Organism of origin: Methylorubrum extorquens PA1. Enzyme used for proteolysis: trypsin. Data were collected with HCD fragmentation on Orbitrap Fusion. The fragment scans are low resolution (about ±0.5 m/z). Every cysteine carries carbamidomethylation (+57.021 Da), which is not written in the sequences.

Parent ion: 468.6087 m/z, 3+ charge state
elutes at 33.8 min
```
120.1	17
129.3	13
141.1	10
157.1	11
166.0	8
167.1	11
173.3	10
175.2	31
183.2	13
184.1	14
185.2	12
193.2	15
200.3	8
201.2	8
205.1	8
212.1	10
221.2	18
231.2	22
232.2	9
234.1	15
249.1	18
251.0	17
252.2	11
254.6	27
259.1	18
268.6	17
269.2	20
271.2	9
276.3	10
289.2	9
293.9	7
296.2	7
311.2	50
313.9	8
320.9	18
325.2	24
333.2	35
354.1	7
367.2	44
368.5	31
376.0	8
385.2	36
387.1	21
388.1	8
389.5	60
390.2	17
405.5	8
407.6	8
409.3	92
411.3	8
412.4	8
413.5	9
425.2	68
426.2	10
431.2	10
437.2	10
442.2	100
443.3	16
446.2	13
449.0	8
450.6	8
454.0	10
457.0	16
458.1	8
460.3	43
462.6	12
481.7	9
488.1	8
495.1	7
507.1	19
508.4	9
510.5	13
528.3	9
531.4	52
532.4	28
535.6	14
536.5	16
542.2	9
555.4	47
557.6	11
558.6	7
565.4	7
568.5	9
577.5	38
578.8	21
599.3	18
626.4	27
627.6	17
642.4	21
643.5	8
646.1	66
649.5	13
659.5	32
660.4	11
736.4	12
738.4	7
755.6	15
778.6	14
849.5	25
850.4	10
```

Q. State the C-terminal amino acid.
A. R (arginine).

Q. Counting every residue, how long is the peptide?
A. Length: 12 residues.

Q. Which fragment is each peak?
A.
ion	m/z
y1-H2O	157.1
y1	175.2
y2-NH3	271.2
y6^2	313.9
b5^2	325.2
y3-H2O	367.2
y3	385.2
b6^2	389.5
b7^2	425.2
y4	442.2
y4 iso1	443.3
b9^2	510.5
y5	555.4
y10^2	577.5
y6	626.4
y11^2	646.1
b5	649.5
y7-NH3	738.4
b7	849.5
b7 iso1	850.4

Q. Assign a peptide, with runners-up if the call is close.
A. LHREIEALGPIR (high)

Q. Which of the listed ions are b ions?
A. b5, b6, b7 and b9.

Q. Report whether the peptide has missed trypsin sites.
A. The sequence shows 1: after R3.

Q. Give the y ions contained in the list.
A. y1, y3, y4, y5, y6, y10 and y11.

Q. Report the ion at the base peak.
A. m/z 442.2 is identified as y4, representing the last 4 residues (GPIR), charge 1+.